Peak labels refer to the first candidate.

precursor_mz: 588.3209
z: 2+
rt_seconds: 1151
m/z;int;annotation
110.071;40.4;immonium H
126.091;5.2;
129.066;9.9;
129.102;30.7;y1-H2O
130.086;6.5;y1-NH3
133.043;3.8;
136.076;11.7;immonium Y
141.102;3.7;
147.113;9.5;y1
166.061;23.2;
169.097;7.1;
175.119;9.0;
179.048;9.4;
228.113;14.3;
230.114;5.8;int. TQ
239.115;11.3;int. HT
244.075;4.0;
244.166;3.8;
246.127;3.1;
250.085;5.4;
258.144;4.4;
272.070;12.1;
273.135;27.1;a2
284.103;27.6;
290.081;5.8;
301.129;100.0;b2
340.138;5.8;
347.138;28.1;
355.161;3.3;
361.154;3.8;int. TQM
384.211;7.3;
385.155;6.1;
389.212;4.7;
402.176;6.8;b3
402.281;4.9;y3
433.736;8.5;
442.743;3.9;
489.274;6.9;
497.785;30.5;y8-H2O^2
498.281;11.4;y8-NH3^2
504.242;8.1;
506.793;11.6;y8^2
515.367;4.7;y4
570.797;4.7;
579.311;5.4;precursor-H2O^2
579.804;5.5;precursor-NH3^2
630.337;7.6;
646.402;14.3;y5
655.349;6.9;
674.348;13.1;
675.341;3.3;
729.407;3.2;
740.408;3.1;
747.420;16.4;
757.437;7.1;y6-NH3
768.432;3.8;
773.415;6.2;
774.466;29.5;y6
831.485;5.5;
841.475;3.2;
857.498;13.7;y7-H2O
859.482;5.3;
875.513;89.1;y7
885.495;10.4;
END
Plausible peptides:
#1 YHTQMLRVK | secure, 99%
Modified residues: none
Calculated monoisotopic mass: 1174.6281 Da
Mass error: -0.7 ppm
Explained intensity: 60%
Bond coverage: 7 of 8
Order not fixed by the main ion series: R7-V8

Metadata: Sample details: run type: standard. For these spectra the fragmentation method was HCD. No biological sample was used; the peptides were synthesised.